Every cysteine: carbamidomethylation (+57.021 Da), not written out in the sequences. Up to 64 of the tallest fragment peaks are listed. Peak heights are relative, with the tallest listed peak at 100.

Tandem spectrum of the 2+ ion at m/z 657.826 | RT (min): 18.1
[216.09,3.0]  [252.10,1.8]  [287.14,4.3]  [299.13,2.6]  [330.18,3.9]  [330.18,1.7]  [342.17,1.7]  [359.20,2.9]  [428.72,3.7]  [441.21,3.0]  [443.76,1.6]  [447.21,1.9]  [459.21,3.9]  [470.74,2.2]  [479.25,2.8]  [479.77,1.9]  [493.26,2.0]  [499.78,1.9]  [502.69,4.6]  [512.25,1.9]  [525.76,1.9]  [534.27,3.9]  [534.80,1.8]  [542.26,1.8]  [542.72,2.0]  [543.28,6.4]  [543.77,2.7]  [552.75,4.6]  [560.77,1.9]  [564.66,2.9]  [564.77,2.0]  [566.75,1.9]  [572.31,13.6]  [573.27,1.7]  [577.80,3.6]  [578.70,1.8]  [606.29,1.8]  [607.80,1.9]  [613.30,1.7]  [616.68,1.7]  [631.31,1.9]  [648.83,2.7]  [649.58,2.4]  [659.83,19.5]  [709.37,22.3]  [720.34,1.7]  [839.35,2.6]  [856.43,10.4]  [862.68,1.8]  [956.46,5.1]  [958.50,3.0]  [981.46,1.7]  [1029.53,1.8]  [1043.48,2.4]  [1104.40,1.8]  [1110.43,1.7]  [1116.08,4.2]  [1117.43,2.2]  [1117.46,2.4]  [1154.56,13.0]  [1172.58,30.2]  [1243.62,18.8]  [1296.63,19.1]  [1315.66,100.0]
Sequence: AASGATFHNVSPR
ID confidence: confident
Modifications: none | Formula: C56H87N19O18 | Theoretical neutral mass: 1313.6476 Da | Explained intensity: 41% | Bond coverage: 10 of 12 | Protein: NADP+-dependent gamma-glutamyl-gamma-aminobutyraldehyde dehydrogenase (CCNA_03243, A0A0H3CB65) | Location: 32-44 | Specificity: one end was not made by the enzyme
Peaks accounted for:
| m/z | ion |
|---|---|
| 216.09 | ASG internal |
| 287.14 | b4 |
| 342.17 | y3-NH3 |
| 428.72 | y7++ |
| 441.21 | b6-H2O |
| 459.21 | b6 |
| 470.74 | y8-NH3++ |
| 479.25 | y8++ |
| 534.27 | y10-H2O++ |
| 543.28 | y10++ |
| 572.31 | y5 |
| 577.80 | y11-H2O++ |
| 606.29 | b7 |
| 613.30 | y12-H2O++ |
| 648.83 | parent-H2O++ |
| 709.37 | y6 |
| 856.43 | y7 |
| 956.46 | b10 |
| 1043.48 | b11 |
| 1154.56 | y11-H2O |
| 1172.58 | y11 |
| 1243.62 | y12 |

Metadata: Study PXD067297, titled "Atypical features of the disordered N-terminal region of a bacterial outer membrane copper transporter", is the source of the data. Sample from Caulobacter vibrioides NA1000. Recorded for this sample: strain: NA1000; medium: PYE. For digestion, trypsin was used. What were the spectra measured on? timsTOF Pro.